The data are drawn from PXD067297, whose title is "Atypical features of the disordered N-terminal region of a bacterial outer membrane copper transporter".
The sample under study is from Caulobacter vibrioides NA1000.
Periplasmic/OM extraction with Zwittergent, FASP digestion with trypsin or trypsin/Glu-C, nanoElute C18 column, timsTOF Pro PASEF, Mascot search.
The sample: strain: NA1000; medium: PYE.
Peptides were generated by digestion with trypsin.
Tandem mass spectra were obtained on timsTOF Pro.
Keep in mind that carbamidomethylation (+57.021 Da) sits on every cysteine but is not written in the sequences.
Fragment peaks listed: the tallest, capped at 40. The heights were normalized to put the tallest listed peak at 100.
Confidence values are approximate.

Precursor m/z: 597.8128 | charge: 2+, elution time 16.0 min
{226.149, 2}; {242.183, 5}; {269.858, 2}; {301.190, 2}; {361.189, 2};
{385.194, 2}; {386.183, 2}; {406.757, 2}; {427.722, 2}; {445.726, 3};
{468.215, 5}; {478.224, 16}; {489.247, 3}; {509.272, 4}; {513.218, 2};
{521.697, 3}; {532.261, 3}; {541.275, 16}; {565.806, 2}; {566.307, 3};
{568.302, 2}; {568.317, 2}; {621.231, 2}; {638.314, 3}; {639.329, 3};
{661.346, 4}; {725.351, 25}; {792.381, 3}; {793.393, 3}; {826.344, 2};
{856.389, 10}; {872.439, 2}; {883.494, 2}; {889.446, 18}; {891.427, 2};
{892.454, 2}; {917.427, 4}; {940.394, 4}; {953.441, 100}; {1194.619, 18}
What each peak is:
638.314 → y6
725.351 → y7 +S
856.389 → y8 +M
953.441 → y9 +P
541.275 → y10²⁺ +K
242.183 → b2 +IK
489.247 → b9²⁺
661.346 → y7-CH4SO
889.446 → y9-CH4SO
468.215 → y9-H2O²⁺
509.272 → y10-CH4SO²⁺
532.261 → y10-H2O²⁺
1194.619 → precursor
Matches:
  IKPMSTATM(ox)AK [confident, 99%]
Modifications: oxidation on M9
Formula: C50H91N13O16S2
Calculated monoisotopic mass: 1193.6148 Da
Mass error: -3.2 ppm
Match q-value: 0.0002
Protein: Fructose-1,6-bisphosphate aldolase (CCNA_03360, A0A0H3CBD8)
Organism: Caulobacter vibrioides
Neutral mass: 1193.611 Da
Residues whose order the peaks leave open: T6-M9, A10-K11